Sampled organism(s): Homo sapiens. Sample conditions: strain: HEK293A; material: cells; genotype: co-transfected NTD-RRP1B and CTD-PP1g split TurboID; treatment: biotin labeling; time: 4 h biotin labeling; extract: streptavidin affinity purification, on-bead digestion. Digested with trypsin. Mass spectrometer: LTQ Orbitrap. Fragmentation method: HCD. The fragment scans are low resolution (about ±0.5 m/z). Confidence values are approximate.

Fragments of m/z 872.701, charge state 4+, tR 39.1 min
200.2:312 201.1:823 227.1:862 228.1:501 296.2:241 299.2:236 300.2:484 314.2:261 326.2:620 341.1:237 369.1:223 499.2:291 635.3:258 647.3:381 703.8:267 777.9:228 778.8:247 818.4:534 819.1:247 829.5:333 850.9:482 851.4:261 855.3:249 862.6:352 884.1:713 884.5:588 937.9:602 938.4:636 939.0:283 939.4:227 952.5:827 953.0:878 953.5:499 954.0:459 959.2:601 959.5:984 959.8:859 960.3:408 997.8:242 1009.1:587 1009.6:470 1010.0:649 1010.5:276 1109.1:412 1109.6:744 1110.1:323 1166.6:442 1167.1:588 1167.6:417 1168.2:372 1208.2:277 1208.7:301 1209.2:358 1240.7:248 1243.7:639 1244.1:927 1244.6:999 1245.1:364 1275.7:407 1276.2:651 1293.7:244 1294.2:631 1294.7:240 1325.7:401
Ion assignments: 703.8 (y12^2), 952.5 (y16^2), 1009.1 (y17^2 +I), 1109.1 (y19^2 +SI), 1275.7 (y22^2 +AM(+15.99)D), 850.9 (y22^3), 959.2 (y25^3 +PEV), 201.1 (b2 +SL), 300.2 (b3 +V), 499.2 (b5 +QA), 938.4 (b9), 369.1 (y3-18), 635.3 (y11^2 or y16^3), 777.9 (b21^3 or y20^3), 884.1 (y15^2 or y23^3), 1166.6 (y20^2 or b21^2)
Ranking:
1) SLVQANPEVAM(+15.99)DSIIHMTQHISPTQRAEVIR	0.90
PTMs: oxidation on M11; Molecular formula: C148H247N45O48S2; Explained intensity: 26%; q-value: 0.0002; Source protein: Acetyl-CoA carboxylase 1 (ACACA, Q13085); Residues: 2306-2336; Taxon: Homo sapiens; Residues the ladder does not order: S1-L2, Q4-A5, P7-V9, A10-D12, S13-I14, H16-Q19, H20-R31